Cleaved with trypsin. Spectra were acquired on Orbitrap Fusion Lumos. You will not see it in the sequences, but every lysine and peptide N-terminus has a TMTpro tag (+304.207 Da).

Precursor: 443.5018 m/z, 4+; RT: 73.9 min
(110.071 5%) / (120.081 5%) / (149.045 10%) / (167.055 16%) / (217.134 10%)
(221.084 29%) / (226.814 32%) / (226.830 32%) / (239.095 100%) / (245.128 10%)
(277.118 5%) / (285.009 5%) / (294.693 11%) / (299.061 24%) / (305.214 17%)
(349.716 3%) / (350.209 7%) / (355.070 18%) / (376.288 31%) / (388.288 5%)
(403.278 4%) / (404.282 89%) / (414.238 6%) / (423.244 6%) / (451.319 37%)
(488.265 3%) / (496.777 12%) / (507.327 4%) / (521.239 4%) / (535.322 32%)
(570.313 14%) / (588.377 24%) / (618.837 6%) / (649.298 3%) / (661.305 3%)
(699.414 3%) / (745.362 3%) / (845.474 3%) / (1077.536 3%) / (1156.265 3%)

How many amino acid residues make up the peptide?
Residues: 9.

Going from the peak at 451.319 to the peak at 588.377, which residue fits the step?
The gap comes to 137.058. The residue that fits is histidine (H), residue mass 137.059.

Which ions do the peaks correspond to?
451.319 → y1
588.377 → y2
294.693 → y2 2+
845.474 → y4
423.244 → y4 2+
496.777 → y5 2+
570.313 → y6 2+
618.837 → y7 2+
404.282 → b1
535.322 → b2
699.414 → y3-NH3
350.209 → y3-NH3 2+
414.238 → y4-H2O 2+
488.265 → y5-NH3 2+
376.288 → a1
507.327 → a2
217.134 → int PF-CO
245.128 → int PF
277.118 → int FE
521.239 → int PFFE
649.298 → int PFFEQ
110.071 → immonium H
120.081 → immonium F
305.214 → cleaved tag

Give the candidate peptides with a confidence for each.
VMPFFEQHK, probability 0.99

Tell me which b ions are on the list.
b1 and b2.

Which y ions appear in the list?
y1, y2, y4, y5, y6 and y7.

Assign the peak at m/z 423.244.
The ion y4 2+ gives the peak at m/z 423.244; it corresponds to the last 4 residues (EQHK), charge 2+.